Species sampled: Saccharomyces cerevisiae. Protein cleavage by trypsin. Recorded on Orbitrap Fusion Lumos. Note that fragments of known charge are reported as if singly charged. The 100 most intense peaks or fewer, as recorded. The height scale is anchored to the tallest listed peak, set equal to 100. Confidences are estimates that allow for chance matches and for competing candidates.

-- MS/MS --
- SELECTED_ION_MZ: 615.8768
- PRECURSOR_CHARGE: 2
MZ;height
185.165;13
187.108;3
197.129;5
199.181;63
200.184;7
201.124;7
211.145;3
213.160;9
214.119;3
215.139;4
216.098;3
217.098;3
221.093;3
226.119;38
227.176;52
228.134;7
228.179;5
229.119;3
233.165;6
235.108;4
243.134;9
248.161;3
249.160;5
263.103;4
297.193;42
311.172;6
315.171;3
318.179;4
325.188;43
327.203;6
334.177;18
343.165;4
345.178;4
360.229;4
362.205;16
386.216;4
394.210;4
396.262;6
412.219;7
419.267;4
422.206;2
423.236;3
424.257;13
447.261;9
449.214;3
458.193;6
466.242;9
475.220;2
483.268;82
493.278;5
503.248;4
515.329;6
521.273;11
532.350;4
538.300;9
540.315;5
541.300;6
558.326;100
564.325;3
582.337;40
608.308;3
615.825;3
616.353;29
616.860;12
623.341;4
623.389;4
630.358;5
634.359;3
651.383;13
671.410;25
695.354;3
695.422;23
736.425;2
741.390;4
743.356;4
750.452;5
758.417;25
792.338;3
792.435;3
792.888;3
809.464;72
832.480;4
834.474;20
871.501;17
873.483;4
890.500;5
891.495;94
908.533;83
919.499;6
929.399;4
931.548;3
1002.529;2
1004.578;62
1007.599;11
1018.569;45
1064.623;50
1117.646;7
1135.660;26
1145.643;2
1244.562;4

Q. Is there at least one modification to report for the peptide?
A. No, none.

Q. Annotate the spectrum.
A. 199.181 (a2), 200.184 (a2 M+1), 227.176 (b2), 228.179 (b2 M+1), 248.161 (y2), 311.172 (internal PVN), 327.203 (y6-H2O++), 334.177 (internal IGY), 345.178 (y3-NH3), 362.205 (y3), 412.219 (internal PVNT), 424.257 (internal LPVN), 447.261 (internal LIGY), 540.315 (y5-H2O), 541.300 (y5-NH3), 558.326 (y5), 671.410 (y6), 834.474 (y7), 873.483 (y8-H2O), 891.495 (y8), 1004.578 (y9)

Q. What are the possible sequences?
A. LLIGYLPVNTK (prob. 99%)

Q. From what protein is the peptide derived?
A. GTPase-activating protein GYP1 (GYP1, Q08484), residues 292 to 302.

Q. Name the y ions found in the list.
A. y2, y3, y5, y6, y7, y8 and y9.

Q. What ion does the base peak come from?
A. It is y5 at m/z 558.326: the last 5 residues (PVNTK), charge 1+.